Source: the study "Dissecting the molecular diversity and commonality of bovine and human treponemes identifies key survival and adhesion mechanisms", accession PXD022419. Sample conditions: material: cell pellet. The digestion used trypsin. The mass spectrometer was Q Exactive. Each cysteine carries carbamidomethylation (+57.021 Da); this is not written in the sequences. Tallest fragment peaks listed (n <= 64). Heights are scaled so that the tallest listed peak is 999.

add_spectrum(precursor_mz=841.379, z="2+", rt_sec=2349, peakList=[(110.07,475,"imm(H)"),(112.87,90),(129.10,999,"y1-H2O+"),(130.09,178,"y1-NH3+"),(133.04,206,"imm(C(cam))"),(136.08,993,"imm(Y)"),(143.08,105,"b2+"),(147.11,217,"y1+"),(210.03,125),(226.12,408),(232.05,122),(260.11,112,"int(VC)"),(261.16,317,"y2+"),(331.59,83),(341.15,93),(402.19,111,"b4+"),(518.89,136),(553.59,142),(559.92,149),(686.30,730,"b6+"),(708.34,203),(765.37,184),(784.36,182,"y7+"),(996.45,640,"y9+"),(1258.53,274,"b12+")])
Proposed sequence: AAVCFHPDTGMAYNK
Estimated confidence: 0.99
Lower-ranked matches: none in contention
Modified residues: only the fixed ones | Formula: C73H108N20O22S2 | Monoisotopic mass: 1680.7388 Da | Bonds covered: 7 of 14 | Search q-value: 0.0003 | Source protein: Probable sugar-binding periplasmic protein (HMPREF9195_00152, A0AA87NSF0) | Measured neutral mass: 1680.743 Da